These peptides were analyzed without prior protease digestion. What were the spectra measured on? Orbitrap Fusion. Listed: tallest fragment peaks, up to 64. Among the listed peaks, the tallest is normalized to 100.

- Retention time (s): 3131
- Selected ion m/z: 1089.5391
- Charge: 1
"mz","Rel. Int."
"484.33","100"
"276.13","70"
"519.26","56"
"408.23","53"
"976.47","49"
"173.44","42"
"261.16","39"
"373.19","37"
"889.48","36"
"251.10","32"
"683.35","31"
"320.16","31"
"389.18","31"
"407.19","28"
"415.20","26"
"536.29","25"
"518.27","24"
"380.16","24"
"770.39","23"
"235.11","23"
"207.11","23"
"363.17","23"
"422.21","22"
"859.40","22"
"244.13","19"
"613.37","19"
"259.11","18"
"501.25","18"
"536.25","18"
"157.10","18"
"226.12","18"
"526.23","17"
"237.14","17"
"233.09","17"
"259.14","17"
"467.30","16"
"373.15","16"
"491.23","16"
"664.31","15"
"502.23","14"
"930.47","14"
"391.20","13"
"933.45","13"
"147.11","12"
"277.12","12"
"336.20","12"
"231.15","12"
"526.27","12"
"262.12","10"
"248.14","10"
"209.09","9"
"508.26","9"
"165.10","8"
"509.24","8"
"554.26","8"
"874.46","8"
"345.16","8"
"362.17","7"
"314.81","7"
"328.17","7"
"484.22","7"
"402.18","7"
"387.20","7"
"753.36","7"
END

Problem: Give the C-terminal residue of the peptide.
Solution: Residue: lysine (K).

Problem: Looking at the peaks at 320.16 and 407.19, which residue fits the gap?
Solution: Observed difference: 87.03. Matching residue: serine (S). Residue mass: 87.03.

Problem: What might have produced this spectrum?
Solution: GVYSFQFNK
Confidence: 0.99

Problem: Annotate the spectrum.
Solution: {"147.11": "y1", "157.10": "b2", "261.16": "y2", "320.16": "b3", "345.16": "SFQ-H2O internal", "363.17": "SFQ internal", "389.18": "b4-H2O", "407.19": "b4", "408.23": "y3", "518.27": "y4-H2O", "519.26": "y4-NH3", "526.23": "YSFQ internal", "526.27": "a5", "536.25": "b5-H2O", "554.26": "b5", "664.31": "b6-H2O", "683.35": "y5", "753.36": "y6-NH3", "770.39": "y6", "933.45": "y7"}
Another precursor seems to contribute: AEFEEPRVI [z=1] - y4 484.33, y5 613.37, b7 859.40, y7 889.48